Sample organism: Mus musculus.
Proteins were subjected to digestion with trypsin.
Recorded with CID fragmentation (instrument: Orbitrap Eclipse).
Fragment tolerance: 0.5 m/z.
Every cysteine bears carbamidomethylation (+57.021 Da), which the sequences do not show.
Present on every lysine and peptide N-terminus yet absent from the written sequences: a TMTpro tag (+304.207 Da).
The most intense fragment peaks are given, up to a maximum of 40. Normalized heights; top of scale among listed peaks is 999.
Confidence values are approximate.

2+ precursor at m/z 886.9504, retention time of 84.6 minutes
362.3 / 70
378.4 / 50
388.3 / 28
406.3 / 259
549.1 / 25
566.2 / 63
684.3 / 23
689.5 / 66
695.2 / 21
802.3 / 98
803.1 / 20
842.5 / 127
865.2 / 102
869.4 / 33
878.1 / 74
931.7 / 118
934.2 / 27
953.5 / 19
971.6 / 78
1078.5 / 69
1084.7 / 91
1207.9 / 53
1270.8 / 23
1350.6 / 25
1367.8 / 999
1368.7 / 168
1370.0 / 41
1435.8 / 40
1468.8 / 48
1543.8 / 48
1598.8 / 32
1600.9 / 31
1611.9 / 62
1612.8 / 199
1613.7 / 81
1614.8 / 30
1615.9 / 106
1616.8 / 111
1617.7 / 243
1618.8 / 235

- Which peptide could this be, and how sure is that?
  TPWIEFENNYR
Confidence: 0.99

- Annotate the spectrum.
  {"1367.8": "y10", "406.3": "b1", "1368.7": "y10 M+1", "842.5": "y6", "931.7": "b5", "802.3": "b4", "1084.7": "y8", "971.6": "y7", "878.1": "prec-H2O^2", "1078.5": "b6", "689.5": "b3", "566.2": "y4", "1207.9": "b7", "378.4": "a1", "1435.8": "b9", "1598.8": "b10", "1350.6": "y10-NH3", "1270.8": "y9", "684.3": "y10^2", "695.2": "y5", "953.5": "y7-H2O"}

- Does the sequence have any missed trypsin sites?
  No site was missed.

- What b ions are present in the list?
  b1, b3, b4, b5, b6, b7, b9 and b10.

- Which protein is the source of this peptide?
  Sulfotransferase 2A8 (Sult2a8, Q8BGL3), residues 75 to 85.